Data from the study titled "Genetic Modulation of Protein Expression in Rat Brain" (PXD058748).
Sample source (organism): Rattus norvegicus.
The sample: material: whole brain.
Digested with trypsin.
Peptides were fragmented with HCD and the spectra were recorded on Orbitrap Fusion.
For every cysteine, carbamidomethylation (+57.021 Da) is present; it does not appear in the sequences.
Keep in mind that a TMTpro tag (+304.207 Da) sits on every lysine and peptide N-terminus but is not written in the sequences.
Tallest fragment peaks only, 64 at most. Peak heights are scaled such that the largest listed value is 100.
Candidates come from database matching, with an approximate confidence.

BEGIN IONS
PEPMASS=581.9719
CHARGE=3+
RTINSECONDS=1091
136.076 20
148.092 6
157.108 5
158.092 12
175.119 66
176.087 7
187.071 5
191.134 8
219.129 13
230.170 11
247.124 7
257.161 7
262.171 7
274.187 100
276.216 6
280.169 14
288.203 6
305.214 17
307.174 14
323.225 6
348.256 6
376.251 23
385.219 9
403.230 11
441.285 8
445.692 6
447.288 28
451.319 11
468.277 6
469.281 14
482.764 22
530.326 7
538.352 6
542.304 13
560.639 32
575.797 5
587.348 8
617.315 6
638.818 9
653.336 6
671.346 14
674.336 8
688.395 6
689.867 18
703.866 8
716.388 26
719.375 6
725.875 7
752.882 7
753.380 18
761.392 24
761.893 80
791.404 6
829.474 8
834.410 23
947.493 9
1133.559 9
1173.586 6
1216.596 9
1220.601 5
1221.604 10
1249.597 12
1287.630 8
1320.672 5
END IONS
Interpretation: AAM[+15.9949]GELYEREVR
P(correct): 99%
PTMs: oxidation on M3 | Molecular formula: C68[13C]7H123N19[15N]2O24S | Calculated monoisotopic mass: 1742.8946 Da | Mass error: -0.4 ppm | Cleavages seen: 8 of 11 | Precursor neutral mass: 1742.894 Da | Order not fixed by the main ion series: G4-E5, L6-E8
Annotation: 136.076 [immonium Y], 157.108 [y1-H2O+], 158.092 [y1-NH3+], 175.119 [y1+], 187.071 [internal GE], 257.161 [y2-NH3+], 274.187 [y2+], 280.169 [y4++], 305.214 [cleaved tag], 348.256 [a1+], 376.251 [b1+], 385.219 [y3-H2O+], 403.230 [y3+], 447.288 [b2+], 482.764 [y7++], 530.326 [b3-CH4SO+], 542.304 [y4-NH3+], 560.639 [precursor-CH4SO+++], 575.797 [y9++], 587.348 [b4-CH4SO+], 671.346 [b9++], 716.388 [b5-CH4SO+], 829.474 [b6-CH4SO+], 834.410 [y6-NH3+], 947.493 [y7-NH3+], 1133.559 [y9-NH3+]